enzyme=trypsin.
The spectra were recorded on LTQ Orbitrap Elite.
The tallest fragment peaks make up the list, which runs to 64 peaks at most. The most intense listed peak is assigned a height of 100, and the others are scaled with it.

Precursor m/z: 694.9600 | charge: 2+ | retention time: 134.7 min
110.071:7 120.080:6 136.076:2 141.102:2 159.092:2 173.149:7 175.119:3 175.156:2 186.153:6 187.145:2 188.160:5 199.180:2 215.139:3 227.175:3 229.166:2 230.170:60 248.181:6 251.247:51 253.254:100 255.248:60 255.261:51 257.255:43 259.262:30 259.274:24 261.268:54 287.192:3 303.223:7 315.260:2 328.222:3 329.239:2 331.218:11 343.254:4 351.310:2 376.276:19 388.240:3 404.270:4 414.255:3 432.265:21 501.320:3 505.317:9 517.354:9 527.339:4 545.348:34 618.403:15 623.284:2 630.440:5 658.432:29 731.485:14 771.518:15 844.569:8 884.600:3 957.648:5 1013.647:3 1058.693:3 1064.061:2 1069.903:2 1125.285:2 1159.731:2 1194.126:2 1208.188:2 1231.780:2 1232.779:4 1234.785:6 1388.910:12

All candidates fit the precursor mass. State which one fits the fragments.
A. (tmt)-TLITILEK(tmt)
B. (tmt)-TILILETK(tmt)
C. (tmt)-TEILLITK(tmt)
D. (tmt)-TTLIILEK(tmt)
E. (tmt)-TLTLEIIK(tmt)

D, which is (tmt)-TTLIILEK(tmt).

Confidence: 99%
Ion assignments:
376.276 y1
505.317 y2
618.403 y3
731.485 y4
844.569 y5
957.648 y6
1058.693 y7
331.218 b1
432.265 b2
545.348 b3
658.432 b4
771.518 b5
884.600 b6
1013.647 b7
414.255 b2-H2O
527.339 b3-H2O
303.223 a1
404.270 a2
517.354 a3
630.440 a4
1388.910 precursor
328.222 internal TLI
230.170 tag ion